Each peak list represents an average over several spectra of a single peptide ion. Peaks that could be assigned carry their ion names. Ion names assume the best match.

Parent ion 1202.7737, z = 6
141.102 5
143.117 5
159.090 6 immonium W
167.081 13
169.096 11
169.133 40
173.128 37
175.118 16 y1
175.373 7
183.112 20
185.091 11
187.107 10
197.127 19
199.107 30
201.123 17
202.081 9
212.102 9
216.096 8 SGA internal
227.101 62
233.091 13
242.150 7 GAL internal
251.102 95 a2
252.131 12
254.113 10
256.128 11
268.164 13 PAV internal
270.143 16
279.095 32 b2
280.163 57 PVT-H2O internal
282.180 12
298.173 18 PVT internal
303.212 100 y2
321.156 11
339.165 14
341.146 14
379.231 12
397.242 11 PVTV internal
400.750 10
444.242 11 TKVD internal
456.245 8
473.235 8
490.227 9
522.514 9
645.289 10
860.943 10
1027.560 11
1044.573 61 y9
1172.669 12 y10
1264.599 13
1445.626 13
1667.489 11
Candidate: DYFPEPVTVSWNSGALTSGVHTFPAVLQSSGLYSLSSVVTVPSSSLGTQTYIC[Carbamidomethyl]NVNHKPSNTKVDKR
Assignment confidence: 0.60
Alternative assignments: none

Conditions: Peptides were fragmented with HCD.